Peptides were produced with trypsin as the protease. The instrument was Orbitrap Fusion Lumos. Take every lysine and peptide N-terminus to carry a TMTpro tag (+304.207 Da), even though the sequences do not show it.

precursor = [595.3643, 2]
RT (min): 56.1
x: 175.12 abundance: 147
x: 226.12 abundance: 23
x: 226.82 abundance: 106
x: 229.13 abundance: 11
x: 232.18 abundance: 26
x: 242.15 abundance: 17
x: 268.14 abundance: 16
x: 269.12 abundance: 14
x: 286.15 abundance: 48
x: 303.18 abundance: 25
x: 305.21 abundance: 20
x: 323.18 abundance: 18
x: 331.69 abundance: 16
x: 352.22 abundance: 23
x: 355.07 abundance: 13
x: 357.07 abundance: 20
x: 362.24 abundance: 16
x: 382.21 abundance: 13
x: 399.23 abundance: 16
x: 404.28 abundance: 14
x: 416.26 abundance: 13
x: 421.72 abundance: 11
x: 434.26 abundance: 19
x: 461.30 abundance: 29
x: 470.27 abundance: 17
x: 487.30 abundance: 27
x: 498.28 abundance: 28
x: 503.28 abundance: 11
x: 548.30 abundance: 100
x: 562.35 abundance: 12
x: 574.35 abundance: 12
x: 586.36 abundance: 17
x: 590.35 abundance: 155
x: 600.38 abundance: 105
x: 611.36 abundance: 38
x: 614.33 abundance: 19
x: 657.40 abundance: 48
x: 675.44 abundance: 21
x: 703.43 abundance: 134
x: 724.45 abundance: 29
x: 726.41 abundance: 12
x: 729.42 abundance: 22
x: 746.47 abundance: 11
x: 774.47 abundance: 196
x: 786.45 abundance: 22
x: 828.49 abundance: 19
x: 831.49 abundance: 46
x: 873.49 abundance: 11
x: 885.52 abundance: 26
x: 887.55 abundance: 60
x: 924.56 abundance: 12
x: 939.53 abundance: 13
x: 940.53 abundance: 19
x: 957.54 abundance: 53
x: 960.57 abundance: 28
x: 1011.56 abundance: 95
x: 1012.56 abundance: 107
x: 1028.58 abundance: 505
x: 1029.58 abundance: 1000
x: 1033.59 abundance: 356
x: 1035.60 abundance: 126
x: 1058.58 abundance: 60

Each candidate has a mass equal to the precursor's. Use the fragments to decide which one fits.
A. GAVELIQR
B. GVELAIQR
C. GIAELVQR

B, namely GVELAIQR.

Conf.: confident, 99%
Ion assignments: 175.12 = y1+, 286.15 = y2-NH3+, 303.18 = y2+, 305.21 = whole tag, 362.24 = b1+, 399.23 = y3-NH3+, 416.26 = y3+, 461.30 = b2+, 470.27 = y4-NH3+, 487.30 = y4+, 562.35 = a3+, 586.36 = precursor-H2O++, 590.35 = b3+, 600.38 = y5+, 675.44 = a4+, 703.43 = b4+, 729.42 = y6+, 746.47 = a5+, 774.47 = b5+, 828.49 = y7+, 887.55 = b6+